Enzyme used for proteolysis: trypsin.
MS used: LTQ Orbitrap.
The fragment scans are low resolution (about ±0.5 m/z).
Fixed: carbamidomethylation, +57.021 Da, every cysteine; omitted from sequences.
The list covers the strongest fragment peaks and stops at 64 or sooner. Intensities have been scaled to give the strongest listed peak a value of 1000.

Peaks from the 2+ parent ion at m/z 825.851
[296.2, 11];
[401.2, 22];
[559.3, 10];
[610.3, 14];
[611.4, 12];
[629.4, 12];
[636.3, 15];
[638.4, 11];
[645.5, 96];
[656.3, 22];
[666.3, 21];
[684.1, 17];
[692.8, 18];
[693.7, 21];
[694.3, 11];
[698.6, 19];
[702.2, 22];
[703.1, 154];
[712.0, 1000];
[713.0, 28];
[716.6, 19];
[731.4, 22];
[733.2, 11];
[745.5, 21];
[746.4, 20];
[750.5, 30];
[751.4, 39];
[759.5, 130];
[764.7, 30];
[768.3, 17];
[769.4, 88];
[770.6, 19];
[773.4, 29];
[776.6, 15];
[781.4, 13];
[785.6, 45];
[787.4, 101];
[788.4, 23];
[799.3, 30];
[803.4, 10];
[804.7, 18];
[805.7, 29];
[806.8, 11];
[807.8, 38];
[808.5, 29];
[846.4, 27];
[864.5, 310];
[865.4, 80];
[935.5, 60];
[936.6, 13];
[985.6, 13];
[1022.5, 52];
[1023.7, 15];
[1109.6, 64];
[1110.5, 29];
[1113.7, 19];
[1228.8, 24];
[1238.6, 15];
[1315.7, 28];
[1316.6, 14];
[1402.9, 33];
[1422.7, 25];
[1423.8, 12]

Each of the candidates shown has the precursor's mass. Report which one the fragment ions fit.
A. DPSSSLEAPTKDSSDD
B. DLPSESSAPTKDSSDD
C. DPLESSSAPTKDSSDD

Answer: B

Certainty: 0.99
Labelled peaks:
666.3 → y6
703.1 → y14-H2O^2+
712.0 → y14^2+
769.4 → b8-H2O
770.6 → b8-H2O iso1
787.4 → b8
788.4 → b8 iso1
846.4 → y8-H2O
864.5 → y8
865.4 → y8 iso1
935.5 → y9
936.6 → y9 iso1
1022.5 → y10
1109.6 → y11
1110.5 → y11 iso1
1228.8 → b12
1315.7 → b13
1316.6 → b13 iso1
1402.9 → b14
1422.7 → y14
1423.8 → y14 iso1